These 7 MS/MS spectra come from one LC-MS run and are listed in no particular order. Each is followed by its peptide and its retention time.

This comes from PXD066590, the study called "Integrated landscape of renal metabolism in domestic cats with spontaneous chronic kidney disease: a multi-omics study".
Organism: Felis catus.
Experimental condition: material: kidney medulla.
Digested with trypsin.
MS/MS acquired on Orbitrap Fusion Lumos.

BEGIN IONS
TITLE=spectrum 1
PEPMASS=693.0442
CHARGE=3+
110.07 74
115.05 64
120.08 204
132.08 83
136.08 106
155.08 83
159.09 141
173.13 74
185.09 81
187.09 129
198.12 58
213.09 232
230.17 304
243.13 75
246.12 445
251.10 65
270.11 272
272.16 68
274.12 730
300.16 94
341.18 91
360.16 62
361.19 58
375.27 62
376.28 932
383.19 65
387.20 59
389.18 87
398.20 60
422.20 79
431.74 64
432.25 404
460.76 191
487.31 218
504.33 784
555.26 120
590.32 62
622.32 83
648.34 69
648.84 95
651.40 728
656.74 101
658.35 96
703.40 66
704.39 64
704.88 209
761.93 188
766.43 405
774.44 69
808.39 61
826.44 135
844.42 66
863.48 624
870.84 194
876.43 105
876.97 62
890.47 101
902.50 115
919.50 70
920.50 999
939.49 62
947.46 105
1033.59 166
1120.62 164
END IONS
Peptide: SWIEGLTGLSIGPDFQK[TMT6plex]
Confidence in the match: 0.99
Interpreted peaks:
376.28	y1
504.33	y2
651.40	y3
766.43	y4
863.48	y5
432.25	y5^2
920.50	y6
460.76	y6^2
1033.59	y7
1120.62	y8
274.12	b2
387.20	b3
844.42	b8
487.31	y2-NH3
555.26	b5-H2O
939.49	b9-H2O
246.12	a2
155.08	int. GP
185.09	int. PD-CO
213.09	int. PD
243.13	int. IE
270.11	int. GPD
272.16	int. GLT
300.16	int. IEG
360.16	int. PDF
383.19	int. IGPD
120.08	imm(F)
159.09	imm(W)
230.17	cleaved tag
Elution time: 151.2 minutes

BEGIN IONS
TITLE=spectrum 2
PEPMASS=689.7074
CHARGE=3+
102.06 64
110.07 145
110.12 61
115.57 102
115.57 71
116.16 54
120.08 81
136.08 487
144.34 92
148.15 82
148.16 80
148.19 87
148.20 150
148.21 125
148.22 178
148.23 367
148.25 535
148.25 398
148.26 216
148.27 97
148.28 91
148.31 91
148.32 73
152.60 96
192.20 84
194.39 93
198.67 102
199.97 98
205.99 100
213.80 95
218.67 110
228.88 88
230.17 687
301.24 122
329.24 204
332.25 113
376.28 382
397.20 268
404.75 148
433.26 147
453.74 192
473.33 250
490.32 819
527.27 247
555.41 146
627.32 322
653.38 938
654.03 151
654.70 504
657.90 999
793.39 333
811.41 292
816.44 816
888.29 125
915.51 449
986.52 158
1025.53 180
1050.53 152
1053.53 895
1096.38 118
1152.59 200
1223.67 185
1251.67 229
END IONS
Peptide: VREQNPSIEVVYYNK[TMT6plex]
Confidence in the match: 0.99
Interpreted peaks:
376.28	y1
490.32	y2
653.38	y3
816.44	y4
915.51	y5
627.32	b5
811.41	b7
1053.53	b9
527.27	b9^2
1152.59	b10
1251.67	b11
120.08	b2-NH3^2
793.39	b7-H2O
397.20	b7-H2O^2
453.74	b8-H2O^2
1025.53	a9
1223.67	a11
102.06	imm(E)
136.08	imm(Y)
230.17	cleaved tag
Elution time: 47.3 minutes

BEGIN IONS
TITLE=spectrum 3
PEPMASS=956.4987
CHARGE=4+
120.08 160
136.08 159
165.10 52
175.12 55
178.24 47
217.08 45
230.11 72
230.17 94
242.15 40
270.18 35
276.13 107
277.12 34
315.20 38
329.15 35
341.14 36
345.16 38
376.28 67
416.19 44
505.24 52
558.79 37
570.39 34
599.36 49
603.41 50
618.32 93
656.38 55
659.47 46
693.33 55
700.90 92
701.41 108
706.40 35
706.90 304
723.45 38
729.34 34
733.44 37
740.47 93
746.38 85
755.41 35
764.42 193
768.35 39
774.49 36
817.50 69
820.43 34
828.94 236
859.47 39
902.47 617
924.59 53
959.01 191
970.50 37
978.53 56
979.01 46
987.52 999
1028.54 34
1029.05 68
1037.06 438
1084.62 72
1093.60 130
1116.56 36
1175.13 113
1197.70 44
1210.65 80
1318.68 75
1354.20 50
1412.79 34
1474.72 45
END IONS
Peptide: FQSAAIGALQEASEAYLVGLFEDTNLC[Carbamidomethyl]AIHAK[TMT6plex]R
Confidence in the match: 0.99
Interpreted peaks:
175.12	y1
603.41	y3
740.47	y4
924.59	y6
1084.62	y7
1197.70	y8
599.36	y8^2
656.38	y9^2
1412.79	y10
706.90	y10^2
764.42	y11^2
828.94	y12^2
902.47	y13^2
959.01	y14^2
1037.06	y16^2
1093.60	y17^2
1175.13	y18^2
1210.65	y19^2
1318.68	y21^2
1354.20	y22^2
276.13	b2
505.24	b5
618.32	b6
746.38	b8
859.47	b9
987.52	b10
1116.56	b11
1474.72	b15
723.45	y4-NH3
755.41	y11-H2O^2
820.43	y12-NH3^2
978.53	y15-H2O^2
979.01	y15-NH3^2
1028.54	y16-NH3^2
345.16	b3-H2O
416.19	b4-H2O
970.50	b10-NH3
217.08	int. SE
230.11	int. SAA
242.15	int. LQ
270.18	int. LVG
277.12	int. FE
329.15	int. QEA
120.08	imm(F)
136.08	imm(Y)
230.17	cleaved tag
1029.05	y16-NH3^2 iso1
Elution time: 156.4 minutes

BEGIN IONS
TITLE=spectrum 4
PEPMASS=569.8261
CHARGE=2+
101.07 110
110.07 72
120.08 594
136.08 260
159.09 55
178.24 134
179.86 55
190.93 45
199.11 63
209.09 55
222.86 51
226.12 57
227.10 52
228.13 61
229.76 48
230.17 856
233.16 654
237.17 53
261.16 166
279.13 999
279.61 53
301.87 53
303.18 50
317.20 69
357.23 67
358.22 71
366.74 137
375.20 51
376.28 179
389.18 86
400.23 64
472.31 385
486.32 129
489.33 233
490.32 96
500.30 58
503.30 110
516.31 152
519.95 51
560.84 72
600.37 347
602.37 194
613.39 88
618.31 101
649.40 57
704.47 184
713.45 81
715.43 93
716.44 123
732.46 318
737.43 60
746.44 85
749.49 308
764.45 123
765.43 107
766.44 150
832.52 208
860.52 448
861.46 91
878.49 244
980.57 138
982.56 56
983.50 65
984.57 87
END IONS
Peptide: FLNK[TMT6plex]QPY
Confidence in the match: 0.85
Next best: something else (0.15)
Interpreted peaks:
279.13	y2
764.45	y4
878.49	y5
261.16	b2
375.20	b3
732.46	b4
366.74	b4^2
860.52	b5
389.18	y3-H2O
746.44	y4-H2O
861.46	y5-NH3
358.22	b4-NH3^2
233.16	a2
704.47	a4
832.52	a5
226.12	int. QP
228.13	int. LN
472.31	int. NK[TMT6plex]
486.32	int. K[TMT6plex]Q
600.37	int. NK[TMT6plex]Q
713.45	int. LNK[TMT6plex]Q
101.07	imm(Q)
120.08	imm(F)
136.08	imm(Y)
230.17	cleaved tag
Elution time: 33.9 minutes

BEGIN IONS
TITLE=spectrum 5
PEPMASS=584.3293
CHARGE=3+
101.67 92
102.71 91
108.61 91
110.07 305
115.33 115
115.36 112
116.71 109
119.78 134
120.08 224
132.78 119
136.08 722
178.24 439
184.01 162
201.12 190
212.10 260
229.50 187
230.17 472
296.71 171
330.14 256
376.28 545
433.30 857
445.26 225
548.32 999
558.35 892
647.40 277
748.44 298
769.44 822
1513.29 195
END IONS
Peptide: [TMT6plex]-AGSLPNYATVN[Deamidated]GK[TMT6plex]
Confidence in the match: 0.99
Interpreted peaks:
376.28	y1
433.30	y2
548.32	y3
647.40	y4
748.44	y5
445.26	b3
558.35	b4
769.44	b6
201.12	int. SL
212.10	int. PN
136.08	imm(Y)
230.17	cleaved tag
Elution time: 68.5 minutes

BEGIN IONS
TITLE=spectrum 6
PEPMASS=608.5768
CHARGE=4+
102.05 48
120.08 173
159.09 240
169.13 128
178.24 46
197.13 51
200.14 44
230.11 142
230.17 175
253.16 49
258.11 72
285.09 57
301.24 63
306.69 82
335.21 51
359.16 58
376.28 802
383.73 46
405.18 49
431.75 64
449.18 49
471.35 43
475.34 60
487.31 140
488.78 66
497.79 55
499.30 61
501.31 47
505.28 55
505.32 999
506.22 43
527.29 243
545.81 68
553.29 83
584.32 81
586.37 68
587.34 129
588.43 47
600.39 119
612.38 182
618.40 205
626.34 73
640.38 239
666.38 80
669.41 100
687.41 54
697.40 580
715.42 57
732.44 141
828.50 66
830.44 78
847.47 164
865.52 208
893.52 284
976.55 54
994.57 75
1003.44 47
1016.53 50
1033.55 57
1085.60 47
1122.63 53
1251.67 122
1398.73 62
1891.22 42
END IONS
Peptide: LREQIGPVTQEFWDNLEK[TMT6plex]
Confidence in the match: 0.99
Interpreted peaks:
376.28	y1
505.32	y2
253.16	y2^2
618.40	y3
732.44	y4
847.47	y5
1033.55	y6
527.29	b4
640.38	b5
697.40	b6
893.52	b8
994.57	b9
497.79	b9^2
1122.63	b10
1251.67	b11
626.34	b11^2
1398.73	b12
487.31	y2-H2O
600.39	y3-H2O
715.42	y4-NH3
830.44	y5-NH3
1016.53	y6-NH3
976.55	b9-H2O
488.78	b9-H2O^2
499.30	a4
612.38	a5
669.41	a6
865.52	a8
169.13	int. PV-CO
197.13	int. PV
230.11	int. TQ
258.11	int. EQ
359.16	int. TQE
405.18	int. QEF
449.18	int. FWD
506.22	int. TQEF
102.05	imm(E)
120.08	imm(F)
159.09	imm(W)
230.17	cleaved tag
Elution time: 126.7 minutes

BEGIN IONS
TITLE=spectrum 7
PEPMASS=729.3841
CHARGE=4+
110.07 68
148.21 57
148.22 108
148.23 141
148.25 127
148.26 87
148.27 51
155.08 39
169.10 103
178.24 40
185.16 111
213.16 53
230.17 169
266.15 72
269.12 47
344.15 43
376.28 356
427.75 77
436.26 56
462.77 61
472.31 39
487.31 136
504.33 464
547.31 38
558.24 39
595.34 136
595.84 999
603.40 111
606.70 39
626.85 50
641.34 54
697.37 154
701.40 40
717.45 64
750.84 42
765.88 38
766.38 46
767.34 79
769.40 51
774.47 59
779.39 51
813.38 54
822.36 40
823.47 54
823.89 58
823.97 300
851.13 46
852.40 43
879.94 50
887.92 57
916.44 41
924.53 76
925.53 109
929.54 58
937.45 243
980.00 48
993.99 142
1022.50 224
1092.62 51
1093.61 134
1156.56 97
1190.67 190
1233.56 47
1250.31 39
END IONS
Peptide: VLQHYQEC[Carbamidomethyl]DK[TMT6plex]VEDLGPGNVQK[TMT6plex]
Confidence in the match: 0.99
Interpreted peaks:
376.28	y1
504.33	y2
603.40	y3
717.45	y4
774.47	y5
436.26	y6^2
213.16	b2
641.34	b5
769.40	b6
765.88	b10^2
879.94	b12^2
937.45	b13^2
993.99	b14^2
1022.50	b15^2
1156.56	b18^2
487.31	y2-NH3
427.75	y6-NH3^2
185.16	a2
269.12	int. PGN
344.15	int. VED
701.40	int. DK[TMT6plex]VE
110.07	imm(H)
230.17	cleaved tag
766.38	b10^2 iso1
Elution time: 43.6 minutes